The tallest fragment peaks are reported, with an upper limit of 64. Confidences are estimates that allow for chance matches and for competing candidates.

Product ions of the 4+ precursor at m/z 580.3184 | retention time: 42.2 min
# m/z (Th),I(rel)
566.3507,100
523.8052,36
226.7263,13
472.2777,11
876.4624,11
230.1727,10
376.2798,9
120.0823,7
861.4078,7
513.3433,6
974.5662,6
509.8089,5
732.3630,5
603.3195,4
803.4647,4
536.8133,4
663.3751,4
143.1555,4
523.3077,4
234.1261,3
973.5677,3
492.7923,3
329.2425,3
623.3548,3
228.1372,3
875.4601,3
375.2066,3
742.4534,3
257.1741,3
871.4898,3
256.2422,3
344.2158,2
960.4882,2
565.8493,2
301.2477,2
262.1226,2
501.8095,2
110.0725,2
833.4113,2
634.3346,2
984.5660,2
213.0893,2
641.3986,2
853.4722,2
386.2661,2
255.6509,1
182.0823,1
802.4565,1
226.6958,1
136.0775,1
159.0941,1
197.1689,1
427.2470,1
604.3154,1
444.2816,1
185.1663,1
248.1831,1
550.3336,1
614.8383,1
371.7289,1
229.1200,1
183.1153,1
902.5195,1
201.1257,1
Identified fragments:
110.0725 imm H
120.0823 imm F
230.1727 tag ion
257.1741 y2^2
344.2158 b1
371.7289 y4^2
375.2066 int. INF
376.2798 y1
427.2470 y5-H2O^2
444.2816 a2
472.2777 b2
492.7923 y6^2
513.3433 y2
603.3195 b3
604.3154 b3 M+1
614.8383 y8-NH3^2
623.3548 y8^2
641.3986 y3
732.3630 b4
742.4534 y4
833.4113 a5
853.4722 y5-H2O
861.4078 b5
871.4898 y5
960.4882 b6
984.5660 y6
Best match: [TMT6plex]-NQMEEVINFLETQHK[TMT6plex]
Chance of being right: 0.99
Modifications: a TMT 6/10/11-plex tag on the N-terminus and a TMT 6/10/11-plex tag on K15; Elemental formula: C96[13C]8H166N24[15N]2O31S; Mass error: +13.0 ppm; Share of listed intensity explained: 29%; Stretches of unproven order: N8-F9

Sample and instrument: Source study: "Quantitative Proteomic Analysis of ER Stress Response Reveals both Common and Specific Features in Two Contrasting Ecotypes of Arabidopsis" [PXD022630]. The sample is from Arabidopsis thaliana. Whole 9-day-old seedlings treated 12 h with 5 µg/mL tunicamycin or untreated; urea lysis, TCA precipitation, trypsin digestion, TMT labelling, high-pH reverse-phase fractionation, nanoLC-MS/MS on Q Exactive Plus. Sample conditions: material: whole seedlings. Cleaved with trypsin. How were the ions fragmented? By HCD.